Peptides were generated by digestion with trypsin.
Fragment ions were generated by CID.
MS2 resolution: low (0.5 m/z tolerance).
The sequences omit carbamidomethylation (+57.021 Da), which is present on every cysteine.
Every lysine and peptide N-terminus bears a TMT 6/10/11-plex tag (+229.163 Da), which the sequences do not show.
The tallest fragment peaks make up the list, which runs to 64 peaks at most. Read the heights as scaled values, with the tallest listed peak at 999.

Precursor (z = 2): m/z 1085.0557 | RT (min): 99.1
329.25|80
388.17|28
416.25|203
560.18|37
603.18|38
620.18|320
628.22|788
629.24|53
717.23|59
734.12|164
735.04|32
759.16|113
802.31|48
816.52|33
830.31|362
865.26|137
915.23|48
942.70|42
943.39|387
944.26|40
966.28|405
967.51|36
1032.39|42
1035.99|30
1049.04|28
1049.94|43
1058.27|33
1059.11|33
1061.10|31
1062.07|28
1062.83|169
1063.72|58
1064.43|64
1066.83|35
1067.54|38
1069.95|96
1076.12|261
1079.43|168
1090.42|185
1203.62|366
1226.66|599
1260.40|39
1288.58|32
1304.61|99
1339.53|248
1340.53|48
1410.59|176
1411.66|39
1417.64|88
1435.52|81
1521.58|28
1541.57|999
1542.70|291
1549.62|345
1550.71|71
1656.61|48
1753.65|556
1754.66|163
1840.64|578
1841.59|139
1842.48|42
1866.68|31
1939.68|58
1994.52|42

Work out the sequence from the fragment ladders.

Converting the precursor at m/z 1085.0557 (2+) to neutral mass gives 2168.097 Da.

For the y series, read from the C-terminus and start from water plus a proton (19.018):
y ion 620.18: +601.16 = a gap that this step does not resolve
y ion 734.12: +113.94 = N
y ion 865.26: +131.14 = M
y ion 966.28: +101.02 = T
y ion 1079.43: +113.15 = L/I
y ion 1226.66: +147.23 = F
y ion 1339.53: +112.87 = L/I
y ion 1410.59: +71.06 = A
y ion 1541.57: +130.98 = M
y ion 1656.61: +115.04 = D
y ion 1753.65: +97.04 = P
y ion 1840.64: +86.99 = S
Last y ion to MH+: 328.46 = V with the terminal +229.16

b series, read from the N-terminus, starting from a proton (1.007):
b1 329.25: +328.24 = V with the terminal +229.16
b2 416.25: +87.00 = S
b4 628.22: +211.97 = a gap that fits D + P, or L/I + V (order open)
b5 759.16: +130.94 = M
b6 830.31: +71.15 = A
b7 943.39: +113.08 = L/I
b8 1090.42: +147.03 = F
b9 1203.62: +113.20 = L/I
b10 1304.61: +100.99 = T
b11 1435.52: +130.91 = M
b12 1549.62: +114.10 = N
b ion 1866.68: +317.06 = a gap that fits M + W (order open)
Step from the final b ion to the whole peptide (MH+ - H2O): 284.41 = a gap that fits F + H, or H + M(+15.99), or Q + R (order open)

Combined: VSPDMALFLTMN<317.06><284.41>. These steps give only the mass of each gap. L = Leu or Ile.

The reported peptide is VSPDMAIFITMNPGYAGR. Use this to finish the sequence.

317.06: PGY, 317.138 by calculation
284.41: AGR, 284.160 by calculation
Peptide mass: 2168.096 Da (calculated).

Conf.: confident, 99%
Annotation: 329.25: b1, 388.17: a2, 416.25: b2, 603.18: y6-NH3, 620.18: y6, 628.22: b4, 629.24: b4 iso1, 717.23: y7-NH3, 734.12: y7, 735.04: y7 iso1, 759.16: b5, 802.31: a6, 830.31: b6, 865.26: y8, 943.39: b7, 944.26: b7 iso1, 966.28: y9, 1076.12: p-H2O^2, 1079.43: y10, 1090.42: b8, 1203.62: b9, 1226.66: y11, 1304.61: b10, 1339.53: y12, 1340.53: y12 iso1, 1410.59: y13, 1411.66: y13 iso1, 1417.64: b11-H2O, 1435.52: b11, 1521.58: a12, 1541.57: y14, 1542.70: y14 iso1, 1549.62: b12, 1550.71: b12 iso1, 1656.61: y15, 1753.65: y16, 1754.66: y16 iso1, 1840.64: y17, 1841.59: y17 iso1, 1866.68: b15